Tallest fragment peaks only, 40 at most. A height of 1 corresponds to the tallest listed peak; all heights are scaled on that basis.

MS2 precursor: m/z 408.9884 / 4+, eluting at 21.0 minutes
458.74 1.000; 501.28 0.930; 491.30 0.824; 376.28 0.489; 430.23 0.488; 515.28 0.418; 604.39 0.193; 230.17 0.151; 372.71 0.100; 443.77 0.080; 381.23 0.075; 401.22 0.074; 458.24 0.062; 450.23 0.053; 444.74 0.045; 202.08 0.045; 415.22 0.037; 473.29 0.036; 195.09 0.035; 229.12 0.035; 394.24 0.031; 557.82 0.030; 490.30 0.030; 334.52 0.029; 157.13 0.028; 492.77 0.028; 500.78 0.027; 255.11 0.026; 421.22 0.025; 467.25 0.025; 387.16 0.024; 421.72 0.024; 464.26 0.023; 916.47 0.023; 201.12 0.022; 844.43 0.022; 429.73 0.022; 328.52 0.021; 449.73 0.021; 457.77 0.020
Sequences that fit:
1) DRDK(+229.16)DGILDK(+229.16) (very strong)
PTMs: a TMT 6/10/11-plex tag on K4 and a TMT 6/10/11-plex tag on K10
Elemental formula: C64[13C]8H123N17[15N]2O23
Calculated monoisotopic mass: 1631.9248 Da
Error: -0.2 ppm
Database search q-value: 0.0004
Fragment annotation:
internal LD-CO 201.12
internal LD 229.12
cleaved tag 230.17
b2-NH3 255.11
b4^2 372.71
y1 376.28
b3 387.16
b5-H2O^2 421.22
b5-NH3^2 421.72
b5^2 430.23
b6-H2O^2 449.73
b6-NH3^2 450.23
b6^2 458.74
y2-H2O 473.29
y2 491.30
b7^2 515.28
y3 604.39
b6 916.47

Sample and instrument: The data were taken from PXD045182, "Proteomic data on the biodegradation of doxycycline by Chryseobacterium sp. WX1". The sample was obtained from Chryseobacterium sp. P567. Sample details: strain: WX1; material: cells; time: 24 h; medium: doxycycline degradation medium. Peptides were generated by digestion with trypsin. The measurements used Orbitrap Exploris 480 as the mass spectrometer and HCD for fragmentation.